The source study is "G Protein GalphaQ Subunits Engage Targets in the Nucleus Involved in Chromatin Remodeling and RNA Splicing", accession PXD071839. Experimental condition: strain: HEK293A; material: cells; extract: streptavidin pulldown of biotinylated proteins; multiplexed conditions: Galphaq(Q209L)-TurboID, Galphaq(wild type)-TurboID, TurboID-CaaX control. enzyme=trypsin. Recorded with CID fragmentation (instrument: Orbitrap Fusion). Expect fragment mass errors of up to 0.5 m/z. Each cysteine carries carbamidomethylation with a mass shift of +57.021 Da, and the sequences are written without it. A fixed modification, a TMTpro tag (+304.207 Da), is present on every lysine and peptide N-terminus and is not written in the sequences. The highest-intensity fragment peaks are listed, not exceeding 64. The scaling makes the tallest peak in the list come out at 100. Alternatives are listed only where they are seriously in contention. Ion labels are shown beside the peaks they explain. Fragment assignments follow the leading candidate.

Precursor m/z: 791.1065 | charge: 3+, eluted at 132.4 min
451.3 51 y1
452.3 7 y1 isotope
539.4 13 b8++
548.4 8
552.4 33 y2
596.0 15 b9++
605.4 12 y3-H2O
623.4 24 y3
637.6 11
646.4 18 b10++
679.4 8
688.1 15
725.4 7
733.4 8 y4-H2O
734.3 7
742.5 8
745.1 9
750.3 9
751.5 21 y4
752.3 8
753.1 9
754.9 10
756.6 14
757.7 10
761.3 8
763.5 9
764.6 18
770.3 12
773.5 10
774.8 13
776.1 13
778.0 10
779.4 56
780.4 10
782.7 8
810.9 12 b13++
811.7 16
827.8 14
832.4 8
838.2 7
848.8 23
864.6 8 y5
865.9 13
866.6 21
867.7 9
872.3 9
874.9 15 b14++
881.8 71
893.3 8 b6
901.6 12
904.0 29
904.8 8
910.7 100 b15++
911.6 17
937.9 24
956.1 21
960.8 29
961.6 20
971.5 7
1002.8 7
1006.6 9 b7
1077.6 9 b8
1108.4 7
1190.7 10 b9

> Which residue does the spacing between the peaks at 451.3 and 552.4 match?
A residue mass of 101.0, that of threonine (T), matches the observed gap of 101.1.

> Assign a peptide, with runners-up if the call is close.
{"AGNQSMIALTTDLQATK": "near certain, 99%"}

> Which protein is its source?
Nesprin-2 (SYNE2, Q8WXH0), residues 2660 to 2676.

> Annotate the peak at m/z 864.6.
That peak, m/z 864.6, is y5: the last 5 residues (LQATK), charge 1+.

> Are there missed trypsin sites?
None present.

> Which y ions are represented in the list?
y1, y2, y3, y4 and y5.